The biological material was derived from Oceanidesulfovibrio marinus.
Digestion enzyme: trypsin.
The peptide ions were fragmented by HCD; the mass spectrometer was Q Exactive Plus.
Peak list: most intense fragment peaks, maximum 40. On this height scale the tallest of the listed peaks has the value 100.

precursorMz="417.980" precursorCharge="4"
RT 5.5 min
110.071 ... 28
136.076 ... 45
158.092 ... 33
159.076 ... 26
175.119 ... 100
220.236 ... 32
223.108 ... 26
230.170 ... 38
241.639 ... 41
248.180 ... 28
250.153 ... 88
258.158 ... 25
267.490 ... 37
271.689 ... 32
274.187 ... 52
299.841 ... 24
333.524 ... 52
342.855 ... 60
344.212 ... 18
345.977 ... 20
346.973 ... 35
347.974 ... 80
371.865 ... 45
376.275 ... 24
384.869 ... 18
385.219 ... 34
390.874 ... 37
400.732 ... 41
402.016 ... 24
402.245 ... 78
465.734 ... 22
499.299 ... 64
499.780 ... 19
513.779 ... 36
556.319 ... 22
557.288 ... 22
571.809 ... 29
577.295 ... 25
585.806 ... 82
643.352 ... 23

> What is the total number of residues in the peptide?
12 residues long.

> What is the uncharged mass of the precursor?
1667.891 Da, i.e. (m/z − 1.00728) × 4.

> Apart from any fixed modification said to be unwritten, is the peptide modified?
Yep: a TMT 6/10/11-plex tag on the N-terminus.

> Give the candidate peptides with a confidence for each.
(tmt)-RREEPESGPQVR (confidence 99%)

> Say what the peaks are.
158.092: y1-NH3
175.119: y1
230.170: tag ion
241.639: y4-NH3++
250.153: y4++
267.490: b4+++
271.689: b2++
274.187: y2
299.841: b5+++
342.855: b6+++
371.865: b7+++
385.219: y3-NH3
390.874: b8+++
400.732: b4++
402.245: y3
499.299: y4
513.779: b6++
556.319: y5
577.295: b8-NH3++
585.806: b8++
643.352: y6

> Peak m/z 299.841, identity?
m/z 299.841: b5+++, the first 5 residues (RREEP), charge 3+.

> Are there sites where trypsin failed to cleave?
n = 2; after R1 and R2.

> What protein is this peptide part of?
Translation initiation factor IF-2 (infB, A0A6P1ZGM7), residues 254 to 265.